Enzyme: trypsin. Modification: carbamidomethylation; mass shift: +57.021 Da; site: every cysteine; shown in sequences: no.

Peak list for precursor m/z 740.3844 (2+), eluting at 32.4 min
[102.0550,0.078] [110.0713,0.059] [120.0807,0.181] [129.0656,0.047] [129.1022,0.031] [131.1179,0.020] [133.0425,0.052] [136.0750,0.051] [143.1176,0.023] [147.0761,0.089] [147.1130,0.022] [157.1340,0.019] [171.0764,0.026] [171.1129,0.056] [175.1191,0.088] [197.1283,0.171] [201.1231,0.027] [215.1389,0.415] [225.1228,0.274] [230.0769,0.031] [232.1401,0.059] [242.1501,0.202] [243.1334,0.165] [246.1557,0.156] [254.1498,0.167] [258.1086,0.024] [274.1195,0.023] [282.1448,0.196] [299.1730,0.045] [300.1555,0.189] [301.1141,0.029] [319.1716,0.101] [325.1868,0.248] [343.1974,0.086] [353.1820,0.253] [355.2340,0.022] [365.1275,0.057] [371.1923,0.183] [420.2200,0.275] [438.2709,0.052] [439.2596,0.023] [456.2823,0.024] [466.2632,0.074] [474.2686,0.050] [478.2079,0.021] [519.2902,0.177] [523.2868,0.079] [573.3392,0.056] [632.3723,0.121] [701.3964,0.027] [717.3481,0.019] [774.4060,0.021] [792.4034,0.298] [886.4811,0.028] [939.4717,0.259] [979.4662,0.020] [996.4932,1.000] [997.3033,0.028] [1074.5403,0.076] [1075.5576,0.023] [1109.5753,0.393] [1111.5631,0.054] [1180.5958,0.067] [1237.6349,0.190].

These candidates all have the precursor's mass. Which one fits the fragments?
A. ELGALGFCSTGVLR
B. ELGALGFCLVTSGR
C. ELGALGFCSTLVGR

B, that is, ELGALGFCLVTSGR. b and y ions matched in the spectrum: 11 for A, 14 for B and 12 for C.

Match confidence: secure
Identified fragments: 102.0550 a1, 120.0807 immonium F, 129.0656 internal GA, 133.0425 immonium C(cam), 143.1176 internal LG-CO, 171.1129 internal LG, 175.1191 y1, 201.1231 internal VT, 215.1389 a2, 225.1228 b2-H2O, 232.1401 y2, 242.1501 internal LGA, 243.1334 b2, 274.1195 internal CL, 282.1448 b3-H2O, 299.1730 internal GALG, 300.1555 b3, 319.1716 y3, 343.1974 a4, 353.1820 b4-H2O, 355.2340 internal LGAL, 365.1275 internal GFC, 371.1923 b4, 420.2200 y4, 466.2632 b5-H2O, 478.2079 internal LGFC, 519.2902 y5, 523.2868 b6-H2O, 632.3723 y6, 792.4034 y7, 939.4717 y8, 979.4662 y9-NH3, 996.4932 y9, 1109.5753 y10, 1237.6349 y12